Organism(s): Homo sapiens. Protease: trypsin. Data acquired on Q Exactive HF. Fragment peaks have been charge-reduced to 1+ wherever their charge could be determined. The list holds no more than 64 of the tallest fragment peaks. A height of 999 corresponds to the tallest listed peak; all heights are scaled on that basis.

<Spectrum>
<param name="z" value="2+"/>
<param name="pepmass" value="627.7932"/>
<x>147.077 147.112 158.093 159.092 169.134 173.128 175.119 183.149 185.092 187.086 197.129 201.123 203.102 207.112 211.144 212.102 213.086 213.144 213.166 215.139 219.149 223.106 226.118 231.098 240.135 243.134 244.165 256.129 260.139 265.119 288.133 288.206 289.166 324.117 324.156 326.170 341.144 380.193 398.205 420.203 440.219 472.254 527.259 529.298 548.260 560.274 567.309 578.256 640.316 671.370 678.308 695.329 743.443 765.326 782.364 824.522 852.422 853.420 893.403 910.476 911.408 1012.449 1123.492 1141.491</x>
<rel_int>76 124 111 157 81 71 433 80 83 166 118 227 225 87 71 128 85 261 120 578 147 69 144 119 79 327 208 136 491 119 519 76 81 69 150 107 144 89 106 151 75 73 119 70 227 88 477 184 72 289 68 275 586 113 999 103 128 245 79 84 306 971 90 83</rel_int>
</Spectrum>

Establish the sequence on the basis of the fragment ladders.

The 2+ precursor ion, m/z 627.7932, has neutral mass 1253.572 Da.

y-ion series, C-terminus onward, starting at 19.018 (water plus a proton):
y1 175.119: +156.101 = R
y2 289.166: +114.047 = N
y3 420.203: +131.037 = M
y4 548.260: +128.057 = Q
y5 695.329: +147.069 = F
y6 782.364: +87.035 = S
y7 911.408: +129.044 = E
y8 1012.449: +101.041 = T
y9 1141.491: +129.042 = E
Gap from the last y ion to MH+: 113.09 = L/I

The peptide matched here is LETESFQMNR; its mass is calculated as 1253.571 Da. Note that the steps do not separate L from I.

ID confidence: confident, 99%
Ion assignments:
| m/z | ion |
|---|---|
| 158.093 | y(1)-NH3 |
| 175.119 | y(1) |
| 203.102 | internal ET-CO |
| 213.086 | internal ET-H2O |
| 215.139 | a(2) |
| 231.098 | internal ET |
| 243.134 | b(2) |
| 289.166 | y(2) |
| 326.170 | b(3)-H2O |
| 420.203 | y(3) |
| 548.260 | y(4) |
| 678.308 | y(5)-NH3 |
| 695.329 | y(5) |
| 765.326 | y(6)-NH3 |
| 782.364 | y(6) |
| 893.403 | y(7)-H2O |
| 911.408 | y(7) |
| 1012.449 | y(8) |
| 1123.492 | y(9)-H2O |
| 1141.491 | y(9) |